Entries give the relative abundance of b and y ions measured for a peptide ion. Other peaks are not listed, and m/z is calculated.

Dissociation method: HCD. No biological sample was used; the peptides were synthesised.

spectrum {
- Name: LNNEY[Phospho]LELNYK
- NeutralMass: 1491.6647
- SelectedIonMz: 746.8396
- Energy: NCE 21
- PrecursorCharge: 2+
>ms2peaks
    '147.11': 14 <y1>
    '228.13': 61 <b2>
    '310.18': 31 <y2>
    '342.18': 21 <b3>
    '424.22': 45 <y3>
    '471.22': 27 <b4>
    '537.30': 36 <y4>
    '576.25': 6 <y8²⁺>
    '633.28': 100 <y9²⁺>
    '666.35': 33 <y5>
    '690.30': 71 <y10²⁺>
    '714.25': 21 <b5>
    '779.43': 39 <y6>
    '827.33': 11 <b6>
    '956.38': 17 <b7>
    '1022.46': 66 <y7>
    '1069.46': 16 <b8>
    '1151.50': 31 <y8>
    '1183.50': 10 <b9>
    '1265.54': 69 <y9>
    '1346.57': 5 <b10>
    '1379.59': 4 <y10>
}

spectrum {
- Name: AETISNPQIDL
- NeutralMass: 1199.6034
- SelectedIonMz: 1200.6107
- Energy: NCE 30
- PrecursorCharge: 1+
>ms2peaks
    '201.09': 6 <b2>
    '247.13': 3 <y2>
    '302.13': 16 <b3>
    '360.21': 2 <y3>
    '415.22': 7 <b4>
    '488.27': 4 <y4>
    '502.25': 4 <b5>
    '585.32': 100 <y5>
    '616.29': 5 <b6>
    '699.37': 5 <y6>
    '713.35': 2 <b7>
    '841.41': 6 <b8>
    '954.49': 4 <b9>
}

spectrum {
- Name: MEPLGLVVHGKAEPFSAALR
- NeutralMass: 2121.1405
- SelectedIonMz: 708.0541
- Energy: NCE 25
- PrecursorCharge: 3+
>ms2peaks
    '261.09': 34 <b2>
    '358.14': 2 <b3>
    '381.22': 4 <y7²⁺>
    '573.82': 4 <y11²⁺>
    '642.35': 6 <y12²⁺>
    '664.38': 4 <y6>
    '681.37': 4 <b13²⁺>
    '691.88': 8 <y13²⁺>
    '741.41': 10 <y14²⁺>
    '761.43': 10 <y7>
    '797.96': 4 <y15²⁺>
    '826.47': 32 <y16²⁺>
    '883.01': 10 <y17²⁺>
    '931.54': 100 <y18²⁺>
    '961.51': 4 <y9>
    '996.06': 4 <y19²⁺>
}